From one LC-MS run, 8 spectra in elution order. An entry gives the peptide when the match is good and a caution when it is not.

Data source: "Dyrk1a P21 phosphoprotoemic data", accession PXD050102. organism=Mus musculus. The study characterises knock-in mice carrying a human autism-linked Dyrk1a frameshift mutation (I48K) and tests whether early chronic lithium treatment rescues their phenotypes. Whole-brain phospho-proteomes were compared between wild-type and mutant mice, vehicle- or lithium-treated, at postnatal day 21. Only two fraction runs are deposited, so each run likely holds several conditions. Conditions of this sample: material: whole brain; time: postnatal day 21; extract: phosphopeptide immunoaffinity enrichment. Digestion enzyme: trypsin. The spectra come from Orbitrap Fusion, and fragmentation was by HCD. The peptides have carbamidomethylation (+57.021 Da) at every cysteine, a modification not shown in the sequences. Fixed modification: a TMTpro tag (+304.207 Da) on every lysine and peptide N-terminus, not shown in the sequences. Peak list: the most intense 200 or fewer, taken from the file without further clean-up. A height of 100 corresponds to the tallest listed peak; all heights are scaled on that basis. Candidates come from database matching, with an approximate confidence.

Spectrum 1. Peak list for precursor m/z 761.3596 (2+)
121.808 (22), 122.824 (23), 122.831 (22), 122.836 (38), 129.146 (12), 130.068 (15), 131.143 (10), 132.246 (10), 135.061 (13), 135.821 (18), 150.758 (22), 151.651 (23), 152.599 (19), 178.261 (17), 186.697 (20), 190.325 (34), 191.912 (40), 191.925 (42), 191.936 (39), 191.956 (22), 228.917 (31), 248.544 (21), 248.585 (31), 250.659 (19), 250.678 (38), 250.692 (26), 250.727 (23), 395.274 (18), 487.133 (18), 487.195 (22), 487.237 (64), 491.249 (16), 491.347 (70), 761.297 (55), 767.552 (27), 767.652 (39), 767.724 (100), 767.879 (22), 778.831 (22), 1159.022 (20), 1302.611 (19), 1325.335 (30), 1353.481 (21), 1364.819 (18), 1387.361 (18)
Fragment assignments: no ion series assigned
First choice: unassigned

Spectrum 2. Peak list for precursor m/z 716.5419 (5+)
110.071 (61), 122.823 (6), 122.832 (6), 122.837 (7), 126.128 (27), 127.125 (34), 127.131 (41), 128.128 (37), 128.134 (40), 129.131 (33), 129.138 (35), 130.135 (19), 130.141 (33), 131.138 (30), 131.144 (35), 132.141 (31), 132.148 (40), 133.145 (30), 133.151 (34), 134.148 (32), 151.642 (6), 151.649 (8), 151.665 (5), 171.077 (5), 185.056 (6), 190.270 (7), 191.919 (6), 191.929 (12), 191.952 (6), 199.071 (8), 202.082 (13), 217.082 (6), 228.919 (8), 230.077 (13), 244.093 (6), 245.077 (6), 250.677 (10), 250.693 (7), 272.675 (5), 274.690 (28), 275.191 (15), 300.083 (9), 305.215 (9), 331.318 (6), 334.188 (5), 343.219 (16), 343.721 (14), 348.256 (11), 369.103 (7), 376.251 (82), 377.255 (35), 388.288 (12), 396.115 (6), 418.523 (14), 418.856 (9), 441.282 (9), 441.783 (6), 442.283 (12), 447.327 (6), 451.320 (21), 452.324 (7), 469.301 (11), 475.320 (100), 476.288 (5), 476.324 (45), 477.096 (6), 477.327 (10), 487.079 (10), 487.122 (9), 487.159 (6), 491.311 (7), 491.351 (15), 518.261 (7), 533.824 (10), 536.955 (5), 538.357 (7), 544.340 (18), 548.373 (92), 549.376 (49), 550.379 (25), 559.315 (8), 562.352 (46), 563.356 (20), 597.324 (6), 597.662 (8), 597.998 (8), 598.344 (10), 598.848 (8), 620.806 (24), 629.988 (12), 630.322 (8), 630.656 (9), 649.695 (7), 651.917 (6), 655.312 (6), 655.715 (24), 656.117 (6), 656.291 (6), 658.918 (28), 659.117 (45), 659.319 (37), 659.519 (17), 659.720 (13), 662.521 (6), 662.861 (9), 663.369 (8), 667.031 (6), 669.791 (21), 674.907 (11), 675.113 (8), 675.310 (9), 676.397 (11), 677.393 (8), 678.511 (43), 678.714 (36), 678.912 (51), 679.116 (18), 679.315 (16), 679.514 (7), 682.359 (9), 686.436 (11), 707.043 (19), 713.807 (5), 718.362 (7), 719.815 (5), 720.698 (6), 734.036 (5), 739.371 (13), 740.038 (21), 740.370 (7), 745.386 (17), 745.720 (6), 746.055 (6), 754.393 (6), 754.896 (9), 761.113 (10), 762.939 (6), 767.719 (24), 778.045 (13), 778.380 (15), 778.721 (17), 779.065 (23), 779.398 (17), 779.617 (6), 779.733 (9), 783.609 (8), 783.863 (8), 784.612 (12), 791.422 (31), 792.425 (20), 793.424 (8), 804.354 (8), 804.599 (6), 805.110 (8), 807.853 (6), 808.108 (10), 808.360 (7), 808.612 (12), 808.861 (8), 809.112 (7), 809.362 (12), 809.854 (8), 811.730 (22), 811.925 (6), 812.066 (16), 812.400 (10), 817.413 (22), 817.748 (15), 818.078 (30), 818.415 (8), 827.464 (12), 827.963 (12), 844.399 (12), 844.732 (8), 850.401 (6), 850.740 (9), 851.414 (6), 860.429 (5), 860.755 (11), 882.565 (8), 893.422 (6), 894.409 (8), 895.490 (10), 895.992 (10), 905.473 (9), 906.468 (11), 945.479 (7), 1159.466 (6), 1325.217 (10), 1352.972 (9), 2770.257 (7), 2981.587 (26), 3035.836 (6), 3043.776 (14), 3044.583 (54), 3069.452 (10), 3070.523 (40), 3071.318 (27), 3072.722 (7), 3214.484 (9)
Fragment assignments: 451.32 (y1) | 548.37 (y2) | 274.69 (y2^2) | 343.22 (y3^2) | 441.28 (y5^2) | 376.25 (b1) | 475.32 (b2) | 562.35 (b3) | 676.40 (b4) | 791.42 (b5) | 905.47 (b6) | 2770.26 (y22-H2O) | 544.34 (b3-H2O) | 348.26 (a1) | 447.33 (a2) | 230.08 (int. GDG) | 334.19 (int. PVH) | 110.07 (immonium H) | 305.22 (tag ion) | 126.13 (tag reporter) | 127.13 (tag reporter) | 127.13 (tag reporter) | 128.13 (tag reporter) | 128.13 (tag reporter) | 129.13 (tag reporter) | 129.14 (tag reporter) | 130.14 (tag reporter) | 130.14 (tag reporter) | 131.14 (tag reporter) | 131.14 (tag reporter) | 132.14 (tag reporter) | 132.15 (tag reporter) | 133.15 (tag reporter) | 133.15 (tag reporter) | 134.15 (tag reporter) | 275.19 (y2^2+i) | 343.72 (y3^2+i) | 377.26 (b1+i) | 441.78 (y5^2+i) | 452.32 (y1+i) | 476.32 (b2+i) | 477.33 (b2+2i) | 549.38 (y2+i) | 550.38 (y2+2i) | 563.36 (b3+i) | 792.43 (b5+i) | 793.42 (b5+2i)
First choice: AVSNDNEDTNGDGVHEITSRDS[+79.9663]PVHPK, 30%; alternatively AVSNDNEDT[+79.9663]NGDGVHEITSRDSPVHPK, 30%; alternatively AVSNDNEDTNGDGVHEITS[+79.9663]RDSPVHPK, 15%; alternatively AVSNDNEDTNGDGVHEIT[+79.9663]SRDSPVHPK, 10%
Protein match: Jouberin (Ahi1, Q8K3E5); Protein's organism: Mus musculus

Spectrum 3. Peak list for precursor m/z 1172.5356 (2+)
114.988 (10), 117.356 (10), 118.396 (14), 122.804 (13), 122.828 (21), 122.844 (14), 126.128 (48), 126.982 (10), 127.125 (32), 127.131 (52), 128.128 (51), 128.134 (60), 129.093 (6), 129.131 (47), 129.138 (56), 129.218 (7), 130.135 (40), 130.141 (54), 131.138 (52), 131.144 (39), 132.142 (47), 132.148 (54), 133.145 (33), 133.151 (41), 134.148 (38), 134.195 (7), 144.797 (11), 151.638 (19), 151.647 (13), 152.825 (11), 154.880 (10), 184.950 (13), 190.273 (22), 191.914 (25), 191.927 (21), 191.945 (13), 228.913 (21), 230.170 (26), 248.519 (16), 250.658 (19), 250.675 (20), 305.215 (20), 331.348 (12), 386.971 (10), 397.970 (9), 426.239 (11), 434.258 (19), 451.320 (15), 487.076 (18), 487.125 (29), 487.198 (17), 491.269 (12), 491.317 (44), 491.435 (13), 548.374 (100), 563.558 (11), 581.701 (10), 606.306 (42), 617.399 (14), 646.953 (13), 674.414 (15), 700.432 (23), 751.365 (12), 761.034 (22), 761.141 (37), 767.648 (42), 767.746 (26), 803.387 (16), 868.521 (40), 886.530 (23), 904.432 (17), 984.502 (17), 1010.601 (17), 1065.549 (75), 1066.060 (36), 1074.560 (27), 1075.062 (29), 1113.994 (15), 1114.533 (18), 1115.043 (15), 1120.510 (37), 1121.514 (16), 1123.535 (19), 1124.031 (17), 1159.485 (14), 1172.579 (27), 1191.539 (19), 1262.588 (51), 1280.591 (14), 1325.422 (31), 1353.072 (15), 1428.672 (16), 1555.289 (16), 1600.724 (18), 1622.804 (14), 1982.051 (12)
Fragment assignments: 451.32 (y1) | 548.37 (y2) | 984.50 (y6) | 434.26 (b1) | 606.31 (b3) | 617.40 (y3-H3PO4) | 886.53 (y6-H3PO4) | 803.39 (b6-H3PO4) | 904.43 (b7-H3PO4) | 1120.51 (b9-H3PO4) | 1191.54 (b10-H3PO4) | 1262.59 (b11-H3PO4) | 1123.54 (parent-H3PO4^2) | 305.22 (tag ion) | 126.13 (tag reporter) | 127.13 (tag reporter) | 127.13 (tag reporter) | 128.13 (tag reporter) | 128.13 (tag reporter) | 129.13 (tag reporter) | 129.14 (tag reporter) | 130.14 (tag reporter) | 130.14 (tag reporter) | 131.14 (tag reporter) | 131.14 (tag reporter) | 132.14 (tag reporter) | 132.15 (tag reporter) | 133.15 (tag reporter) | 133.15 (tag reporter) | 134.15 (tag reporter) | 1121.51 (b9-H3PO4+i) | 1124.03 (parent-H3PO4^2+i)
First choice: EGDGS[+79.9663]ATTDAAPATS[+79.9663]PK, 70%; alternatively EGDGSATT[+79.9663]DAAPATS[+79.9663]PK, 15%; alternatively EGDGSAT[+79.9663]TDAAPATS[+79.9663]PK, 10%
Protein match: Neuromodulin (Gap43, P06837); Protein's organism: Mus musculus

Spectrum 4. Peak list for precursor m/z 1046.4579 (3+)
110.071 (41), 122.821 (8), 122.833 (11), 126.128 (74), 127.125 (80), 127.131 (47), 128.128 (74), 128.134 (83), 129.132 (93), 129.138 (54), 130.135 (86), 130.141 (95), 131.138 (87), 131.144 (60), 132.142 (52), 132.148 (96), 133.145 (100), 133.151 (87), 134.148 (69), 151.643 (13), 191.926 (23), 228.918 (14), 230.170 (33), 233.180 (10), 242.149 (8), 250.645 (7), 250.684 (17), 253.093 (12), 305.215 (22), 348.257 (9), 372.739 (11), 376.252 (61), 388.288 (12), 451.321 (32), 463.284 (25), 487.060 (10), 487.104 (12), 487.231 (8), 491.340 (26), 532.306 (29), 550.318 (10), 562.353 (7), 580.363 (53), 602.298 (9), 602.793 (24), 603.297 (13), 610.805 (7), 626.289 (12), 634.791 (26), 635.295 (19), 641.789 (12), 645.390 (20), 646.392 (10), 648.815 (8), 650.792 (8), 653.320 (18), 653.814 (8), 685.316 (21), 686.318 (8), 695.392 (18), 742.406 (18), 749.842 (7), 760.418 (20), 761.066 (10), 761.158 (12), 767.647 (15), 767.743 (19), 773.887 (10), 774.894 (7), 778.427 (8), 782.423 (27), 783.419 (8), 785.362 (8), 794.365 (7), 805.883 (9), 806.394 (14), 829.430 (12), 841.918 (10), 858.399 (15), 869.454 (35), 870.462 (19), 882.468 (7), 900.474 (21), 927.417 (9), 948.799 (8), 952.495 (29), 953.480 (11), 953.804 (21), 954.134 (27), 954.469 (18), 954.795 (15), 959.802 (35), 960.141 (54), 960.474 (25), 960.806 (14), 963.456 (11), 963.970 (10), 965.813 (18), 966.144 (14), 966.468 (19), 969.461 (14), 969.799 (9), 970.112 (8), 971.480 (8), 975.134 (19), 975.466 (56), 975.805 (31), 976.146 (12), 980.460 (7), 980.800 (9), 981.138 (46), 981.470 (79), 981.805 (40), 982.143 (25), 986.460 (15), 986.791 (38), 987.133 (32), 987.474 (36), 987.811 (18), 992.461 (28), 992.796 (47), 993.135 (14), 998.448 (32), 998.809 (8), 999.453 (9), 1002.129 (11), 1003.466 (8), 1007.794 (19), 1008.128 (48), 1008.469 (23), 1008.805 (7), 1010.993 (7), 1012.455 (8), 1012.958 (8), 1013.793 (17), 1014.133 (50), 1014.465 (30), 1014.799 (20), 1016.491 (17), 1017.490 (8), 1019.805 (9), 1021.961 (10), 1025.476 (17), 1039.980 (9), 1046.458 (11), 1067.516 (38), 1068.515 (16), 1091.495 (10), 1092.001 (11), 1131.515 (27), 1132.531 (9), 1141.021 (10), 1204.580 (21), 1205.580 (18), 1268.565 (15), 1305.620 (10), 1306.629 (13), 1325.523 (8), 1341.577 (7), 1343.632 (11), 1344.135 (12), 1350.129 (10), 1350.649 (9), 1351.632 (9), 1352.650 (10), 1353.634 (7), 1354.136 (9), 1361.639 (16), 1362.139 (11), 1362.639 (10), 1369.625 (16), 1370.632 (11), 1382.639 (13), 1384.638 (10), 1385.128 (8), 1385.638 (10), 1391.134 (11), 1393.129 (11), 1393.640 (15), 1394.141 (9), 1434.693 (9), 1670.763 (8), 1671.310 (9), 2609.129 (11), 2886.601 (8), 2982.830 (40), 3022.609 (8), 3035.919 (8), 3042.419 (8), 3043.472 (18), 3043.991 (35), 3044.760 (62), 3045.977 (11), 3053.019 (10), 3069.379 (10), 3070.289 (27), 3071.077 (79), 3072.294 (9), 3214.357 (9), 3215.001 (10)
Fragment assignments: 451.32 (y1) | 580.36 (y2) | 695.39 (y3) | 782.42 (y4) | 869.45 (y5) | 1016.49 (y6) | 1131.52 (y7) | 634.79 (y8^2) | 1369.63 (y9) | 685.32 (y9^2) | 805.88 (y11^2) | 376.25 (b1) | 463.28 (b2) | 858.40 (b5) | 562.35 (y2-H2O) | 952.50 (y6-CH4SO) | 1067.52 (y7-CH4SO) | 1204.58 (y8-CH4SO) | 602.79 (y8-CH4SO^2) | 1305.62 (y9-CH4SO) | 653.32 (y9-CH4SO^2) | 773.89 (y11-CH4SO^2) | 1091.50 (y17-H3PO4^2) | 532.31 (b3-H3PO4) | 645.39 (b4-H3PO4) | 760.42 (b5-H3PO4) | 927.42 (b6-H3PO4) | 998.45 (b7-H3PO4) | 1670.76 (b13-H3PO4) | 1012.46 (b16-H3PO4^2) | 348.26 (a1) | 1013.79 (parent-H3PO4^3) | 1046.46 (parent^3) | 110.07 (immonium H) | 305.22 (tag ion) | 126.13 (tag reporter) | 127.13 (tag reporter) | 127.13 (tag reporter) | 128.13 (tag reporter) | 128.13 (tag reporter) | 129.13 (tag reporter) | 129.14 (tag reporter) | 130.14 (tag reporter) | 130.14 (tag reporter) | 131.14 (tag reporter) | 131.14 (tag reporter) | 132.14 (tag reporter) | 132.15 (tag reporter) | 133.15 (tag reporter) | 133.15 (tag reporter) | 134.15 (tag reporter) | 603.30 (y8-CH4SO^2+i) | 635.30 (y8^2+i) | 646.39 (b4-H3PO4+i) | 870.46 (y5+i) | 999.45 (b7-H3PO4+i) | 1012.96 (b16-H3PO4^2+i) | 1014.13 (parent-H3PO4^3+i) | 1014.47 (parent-H3PO4^3+2i) | 1014.80 (parent-H3PO4^3+3i) | 1017.49 (y6+i) | 1068.52 (y7-CH4SO+i) | 1092.00 (y17-H3PO4^2+i) | 1205.58 (y8-CH4SO+i) | 1306.63 (y9-CH4SO+i) | 1370.63 (y9+i)
First choice: ASS[+79.9663]IDS[+79.9663]ASNTELQTHDM[+15.9949]SSDEK, 85%; alternatively ASS[+79.9663]IDSAS[+79.9663]NTELQTHDM[+15.9949]SSDEK, 5%
Molecular formula: C108[13C]14H201N29[15N]4O56P2S; Protein match: Lipopolysaccharide-responsive and beige-like anchor protein (Lrba, Q9ESE1); Protein's organism: Mus musculus; Order not fixed by the main ion series: S3-D5, S6-E11, L12-Q13

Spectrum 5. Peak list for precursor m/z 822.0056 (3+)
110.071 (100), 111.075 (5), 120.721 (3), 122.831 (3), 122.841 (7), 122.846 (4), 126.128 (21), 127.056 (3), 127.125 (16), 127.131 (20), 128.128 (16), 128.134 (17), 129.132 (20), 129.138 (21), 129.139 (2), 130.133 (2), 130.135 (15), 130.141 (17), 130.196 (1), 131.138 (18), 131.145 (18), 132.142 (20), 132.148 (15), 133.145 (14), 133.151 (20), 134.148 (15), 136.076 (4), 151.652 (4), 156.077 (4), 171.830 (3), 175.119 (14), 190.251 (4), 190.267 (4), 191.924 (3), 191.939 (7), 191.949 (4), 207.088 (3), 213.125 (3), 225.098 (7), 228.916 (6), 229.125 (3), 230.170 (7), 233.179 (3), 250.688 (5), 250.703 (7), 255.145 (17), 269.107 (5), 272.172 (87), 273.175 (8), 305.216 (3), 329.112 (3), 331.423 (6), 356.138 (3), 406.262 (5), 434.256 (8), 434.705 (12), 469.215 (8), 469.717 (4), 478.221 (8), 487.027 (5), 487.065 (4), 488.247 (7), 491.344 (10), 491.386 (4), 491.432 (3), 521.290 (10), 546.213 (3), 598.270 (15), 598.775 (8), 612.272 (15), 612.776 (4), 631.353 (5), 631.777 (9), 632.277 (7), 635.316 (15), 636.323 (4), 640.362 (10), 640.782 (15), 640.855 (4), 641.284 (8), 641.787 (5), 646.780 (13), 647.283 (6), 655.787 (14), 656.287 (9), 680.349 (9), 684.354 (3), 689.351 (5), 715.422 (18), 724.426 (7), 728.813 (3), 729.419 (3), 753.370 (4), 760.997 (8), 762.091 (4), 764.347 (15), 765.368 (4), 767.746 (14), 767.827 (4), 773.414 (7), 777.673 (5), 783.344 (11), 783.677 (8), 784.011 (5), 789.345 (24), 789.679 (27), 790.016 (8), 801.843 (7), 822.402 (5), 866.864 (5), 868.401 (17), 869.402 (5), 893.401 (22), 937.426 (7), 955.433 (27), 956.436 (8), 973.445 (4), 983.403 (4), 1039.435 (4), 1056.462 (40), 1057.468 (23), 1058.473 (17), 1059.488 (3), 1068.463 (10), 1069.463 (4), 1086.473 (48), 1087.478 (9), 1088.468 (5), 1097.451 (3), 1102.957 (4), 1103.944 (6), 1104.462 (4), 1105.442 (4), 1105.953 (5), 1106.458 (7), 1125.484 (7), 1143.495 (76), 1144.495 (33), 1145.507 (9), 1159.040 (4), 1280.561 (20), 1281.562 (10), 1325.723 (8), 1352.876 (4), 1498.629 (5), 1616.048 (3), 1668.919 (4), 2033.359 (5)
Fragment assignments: 175.12 (y1) | 272.17 (y2) | 488.25 (y4) | 635.32 (y5) | 893.40 (y7) | 1056.46 (y8) | 1143.50 (y9) | 1280.56 (y10) | 640.78 (y10^2) | 1498.63 (y12) | 434.26 (b1) | 521.29 (b2) | 684.35 (b3) | 255.15 (y2-NH3) | 1039.44 (y8-NH3) | 1125.48 (y9-H2O) | 631.78 (y10-H2O^2) | 753.37 (b4-H3PO4) | 868.40 (b5-H3PO4) | 955.43 (b6-H3PO4) | 1086.47 (b7-H3PO4) | 612.27 (b8-H3PO4^2) | 655.79 (b9-H3PO4^2) | 801.84 (b11-H3PO4^2) | 983.40 (b14-H3PO4^2) | 406.26 (a1) | 789.35 (parent-H3PO4^3) | 207.09 (int. HS-H2O) | 225.10 (int. HS) | 269.11 (int. MH) | 356.14 (int. SMH) | 110.07 (immonium H) | 136.08 (immonium Y) | 305.22 (tag ion) | 126.13 (tag reporter) | 127.13 (tag reporter) | 127.13 (tag reporter) | 128.13 (tag reporter) | 128.13 (tag reporter) | 129.13 (tag reporter) | 129.14 (tag reporter) | 129.14 (tag reporter) | 130.13 (tag reporter) | 130.14 (tag reporter) | 130.14 (tag reporter) | 131.14 (tag reporter) | 131.15 (tag reporter) | 132.14 (tag reporter) | 132.15 (tag reporter) | 133.15 (tag reporter) | 133.15 (tag reporter) | 134.15 (tag reporter) | 111.08 (immonium H+i) | 273.18 (y2+i) | 612.78 (b8-H3PO4^2+i) | 632.28 (y10-H2O^2+i) | 636.32 (y5+i) | 641.28 (y10^2+i) | 641.79 (y10^2+2i) | 656.29 (b9-H3PO4^2+i) | 789.68 (parent-H3PO4^3+i) | 790.02 (parent-H3PO4^3+2i) | 869.40 (b5-H3PO4+i) | 956.44 (b6-H3PO4+i) | 1057.47 (y8+i) | 1058.47 (y8+2i) | 1087.48 (b7-H3PO4+i) | 1144.50 (y9+i) | 1145.51 (y9+2i) | 1281.56 (y10+i)
First choice: ESYS[+79.9663]DSMHSYEEFSEPR, 98%
Molecular formula: C96[13C]7H148N23[15N]2O41PS; Protein match: Protein unc-13 homolog A (Unc13a, Q4KUS2); Protein's organism: Mus musculus; Order not fixed by the main ion series: S4-D5, S6-M7, S14-E15

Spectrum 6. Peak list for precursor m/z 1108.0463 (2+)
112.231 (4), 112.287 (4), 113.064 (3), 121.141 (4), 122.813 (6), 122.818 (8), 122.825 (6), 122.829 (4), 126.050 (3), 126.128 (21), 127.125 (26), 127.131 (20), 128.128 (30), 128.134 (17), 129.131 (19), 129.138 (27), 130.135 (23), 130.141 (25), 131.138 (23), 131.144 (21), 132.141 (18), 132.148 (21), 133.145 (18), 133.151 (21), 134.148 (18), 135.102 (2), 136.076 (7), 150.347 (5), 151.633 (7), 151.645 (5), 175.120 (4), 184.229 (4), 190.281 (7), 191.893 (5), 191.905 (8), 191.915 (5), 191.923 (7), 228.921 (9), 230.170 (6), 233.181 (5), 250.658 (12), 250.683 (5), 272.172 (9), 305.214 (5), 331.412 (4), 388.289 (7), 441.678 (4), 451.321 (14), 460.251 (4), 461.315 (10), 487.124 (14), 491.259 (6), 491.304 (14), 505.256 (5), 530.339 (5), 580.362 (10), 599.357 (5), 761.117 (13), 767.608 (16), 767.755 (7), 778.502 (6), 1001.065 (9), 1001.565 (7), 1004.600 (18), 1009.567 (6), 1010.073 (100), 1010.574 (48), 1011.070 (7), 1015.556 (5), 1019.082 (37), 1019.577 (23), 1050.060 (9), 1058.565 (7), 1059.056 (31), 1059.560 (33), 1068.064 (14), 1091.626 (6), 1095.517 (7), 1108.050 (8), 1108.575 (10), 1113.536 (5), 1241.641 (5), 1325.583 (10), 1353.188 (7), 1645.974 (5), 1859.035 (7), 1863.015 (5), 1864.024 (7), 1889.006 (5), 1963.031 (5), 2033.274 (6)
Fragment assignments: 451.32 (y1) | 580.36 (y2) | 778.50 (y4) | 1004.60 (y6) | 1091.63 (y7) | 461.32 (b1) | 530.34 (b2-H3PO4) | 1113.54 (b7-H3PO4) | 1059.06 (parent-H3PO4^2) | 1108.05 (parent^2) | 305.21 (tag ion) | 126.13 (tag reporter) | 127.13 (tag reporter) | 127.13 (tag reporter) | 128.13 (tag reporter) | 128.13 (tag reporter) | 129.13 (tag reporter) | 129.14 (tag reporter) | 130.14 (tag reporter) | 130.14 (tag reporter) | 131.14 (tag reporter) | 131.14 (tag reporter) | 132.14 (tag reporter) | 132.15 (tag reporter) | 133.15 (tag reporter) | 133.15 (tag reporter) | 134.15 (tag reporter) | 1059.56 (parent-H3PO4^2+i)
First choice: RS[+79.9663]SS[+79.9663]ELSPEVVEK, 40%; alternatively RS[+79.9663]S[+79.9663]SELSPEVVEK, 35%; alternatively RSS[+79.9663]S[+79.9663]ELSPEVVEK, 10%; alternatively RS[+79.9663]SSELS[+79.9663]PEVVEK, 5%
Protein match: Serine/arginine repetitive matrix protein 2 (Srrm2, Q8BTI8); Protein's organism: Mus musculus

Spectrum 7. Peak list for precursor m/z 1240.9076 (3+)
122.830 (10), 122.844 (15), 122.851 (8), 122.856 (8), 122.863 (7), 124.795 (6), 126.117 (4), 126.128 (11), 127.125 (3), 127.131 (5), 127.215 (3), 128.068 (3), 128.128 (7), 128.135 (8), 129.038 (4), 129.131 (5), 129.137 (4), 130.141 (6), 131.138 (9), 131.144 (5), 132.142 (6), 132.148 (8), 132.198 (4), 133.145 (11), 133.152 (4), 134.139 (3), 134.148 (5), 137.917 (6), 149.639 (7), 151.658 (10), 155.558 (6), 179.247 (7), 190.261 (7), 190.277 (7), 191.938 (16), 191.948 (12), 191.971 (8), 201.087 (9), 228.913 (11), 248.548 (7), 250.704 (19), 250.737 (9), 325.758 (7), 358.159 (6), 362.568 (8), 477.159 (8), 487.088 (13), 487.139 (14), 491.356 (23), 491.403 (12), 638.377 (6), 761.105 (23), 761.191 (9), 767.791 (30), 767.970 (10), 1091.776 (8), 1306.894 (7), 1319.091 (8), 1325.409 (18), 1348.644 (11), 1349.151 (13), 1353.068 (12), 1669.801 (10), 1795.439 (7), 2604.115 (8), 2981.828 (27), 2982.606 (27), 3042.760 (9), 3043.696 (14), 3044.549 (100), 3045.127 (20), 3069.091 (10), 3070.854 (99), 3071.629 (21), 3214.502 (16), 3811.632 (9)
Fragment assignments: no ion series assigned
First choice: unidentified

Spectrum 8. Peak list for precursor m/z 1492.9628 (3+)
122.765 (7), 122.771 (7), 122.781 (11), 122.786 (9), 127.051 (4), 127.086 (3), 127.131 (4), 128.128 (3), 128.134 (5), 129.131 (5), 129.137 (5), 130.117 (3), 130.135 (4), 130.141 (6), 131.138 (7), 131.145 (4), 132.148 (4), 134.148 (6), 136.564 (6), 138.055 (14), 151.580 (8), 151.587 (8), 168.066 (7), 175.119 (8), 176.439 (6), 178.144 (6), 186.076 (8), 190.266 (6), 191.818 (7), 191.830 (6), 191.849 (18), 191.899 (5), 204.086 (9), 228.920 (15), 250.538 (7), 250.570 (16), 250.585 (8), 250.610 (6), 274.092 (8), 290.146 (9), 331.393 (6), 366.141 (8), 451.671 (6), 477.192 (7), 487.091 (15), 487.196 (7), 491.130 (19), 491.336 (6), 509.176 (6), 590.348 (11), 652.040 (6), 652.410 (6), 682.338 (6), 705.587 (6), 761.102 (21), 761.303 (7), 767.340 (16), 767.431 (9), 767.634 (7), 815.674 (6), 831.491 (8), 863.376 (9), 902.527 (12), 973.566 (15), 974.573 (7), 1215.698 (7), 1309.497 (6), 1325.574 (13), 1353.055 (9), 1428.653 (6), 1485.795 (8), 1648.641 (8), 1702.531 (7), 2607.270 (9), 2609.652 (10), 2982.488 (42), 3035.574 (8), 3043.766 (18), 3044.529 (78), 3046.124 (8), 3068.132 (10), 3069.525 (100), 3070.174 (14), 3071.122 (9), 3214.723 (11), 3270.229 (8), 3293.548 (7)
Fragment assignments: 175.12 (y1) | 290.15 (y2) | 863.38 (y7) | 590.35 (b3) | 831.49 (b5) | 902.53 (b6) | 973.57 (b7) | 1215.70 (b9) | 127.13 (tag reporter) | 128.13 (tag reporter) | 128.13 (tag reporter) | 129.13 (tag reporter) | 129.14 (tag reporter) | 130.14 (tag reporter) | 130.14 (tag reporter) | 131.14 (tag reporter) | 131.15 (tag reporter) | 132.15 (tag reporter) | 134.15 (tag reporter) | 974.57 (b7+i)
First choice: IGDLQAAIEDEM[+15.9949]ES[+79.9663]DENEDLINSEGDS[+79.9663]DVDSELEDR, 45%; alternatively IGDLQAAIEDEM[+15.9949]ES[+79.9663]DENEDLINS[+79.9663]EGDSDVDSELEDR, 30%; alternatively IGDLQAAIEDEM[+15.9949]ESDENEDLINS[+79.9663]EGDS[+79.9663]DVDSELEDR, 15%